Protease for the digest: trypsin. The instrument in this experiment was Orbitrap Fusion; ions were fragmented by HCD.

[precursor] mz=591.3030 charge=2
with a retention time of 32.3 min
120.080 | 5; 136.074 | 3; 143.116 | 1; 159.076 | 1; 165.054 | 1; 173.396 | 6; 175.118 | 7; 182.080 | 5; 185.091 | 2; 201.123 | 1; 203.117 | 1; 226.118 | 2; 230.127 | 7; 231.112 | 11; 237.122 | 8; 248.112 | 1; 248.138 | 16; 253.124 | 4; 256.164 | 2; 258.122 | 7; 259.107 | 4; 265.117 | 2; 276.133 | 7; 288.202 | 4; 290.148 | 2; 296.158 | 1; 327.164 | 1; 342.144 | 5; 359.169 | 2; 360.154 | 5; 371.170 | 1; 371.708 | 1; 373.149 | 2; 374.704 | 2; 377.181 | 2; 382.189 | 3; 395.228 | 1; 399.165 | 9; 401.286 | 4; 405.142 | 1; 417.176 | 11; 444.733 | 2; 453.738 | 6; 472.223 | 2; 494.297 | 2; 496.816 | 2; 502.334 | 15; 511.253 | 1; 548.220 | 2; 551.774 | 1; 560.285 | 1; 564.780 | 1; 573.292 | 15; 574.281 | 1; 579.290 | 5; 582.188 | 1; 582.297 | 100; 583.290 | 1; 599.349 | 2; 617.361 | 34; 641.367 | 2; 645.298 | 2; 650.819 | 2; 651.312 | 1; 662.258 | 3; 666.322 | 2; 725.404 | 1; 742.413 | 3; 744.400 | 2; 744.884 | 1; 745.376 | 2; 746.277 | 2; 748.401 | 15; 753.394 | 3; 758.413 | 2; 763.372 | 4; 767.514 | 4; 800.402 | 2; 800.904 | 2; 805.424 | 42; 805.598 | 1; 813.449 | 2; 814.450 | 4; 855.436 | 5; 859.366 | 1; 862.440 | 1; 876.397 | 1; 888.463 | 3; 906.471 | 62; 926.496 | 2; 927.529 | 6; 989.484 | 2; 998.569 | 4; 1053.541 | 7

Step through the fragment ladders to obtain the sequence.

The precursor, m/z 591.3030 with charge state 2+, has neutral mass 1180.591 Da.

y series, read from the C-terminus, beginning at water plus a proton (19.018):
y1 175.118: +156.100 = R
y2 288.202: +113.084 = L/I
y3 401.286: +113.084 = L/I
y4 502.334: +101.048 = T
y5 617.361: +115.027 = D
y6 748.401: +131.040 = M
y7 805.424: +57.023 = G
y8 906.471: +101.047 = T
y9 1053.541: +147.070 = F
Step from the final y ion to the whole peptide (MH+): 128.06 = Q

b-ion series, N-terminus onward, starting at 1.007 (a proton):
b2 276.133: +275.126 = possibly F + Q, or K + M(+15.99)
b3 377.181: +101.048 = T

QFTGMDTLIR is the matched peptide, and its calculated mass is 1180.591 Da. The steps do not tell L from I, so the letters chosen there are not shown by the ladders.

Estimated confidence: near certain
Assigned peaks: parent-H2O(2+) (582.297) | y8 (906.471) | y7 (805.424) | y5 (617.361) | a2 (248.138) | y6 (748.401) | y4 (502.334) | b4-NH3 (417.176) | y1 (175.118) | b2 (276.133) | y9 (1053.541) | b2-H2O (258.122) | y8(2+) (453.738) | b3-NH3 (360.154) | imm. F (120.080) | y3 (401.286) | y2 (288.202) | b2-NH3 (259.107) | b6-H2O (662.258) | y8-H2O (888.463) | b3 (377.181) | b3-H2O (359.169) | y6(2+) (374.704) | y8-H2O(2+) (444.733) | b5-NH3 (548.220) | y5-H2O (599.349) | int. TG (159.076) | b8-H2O (876.397) | int. TGMD (405.142)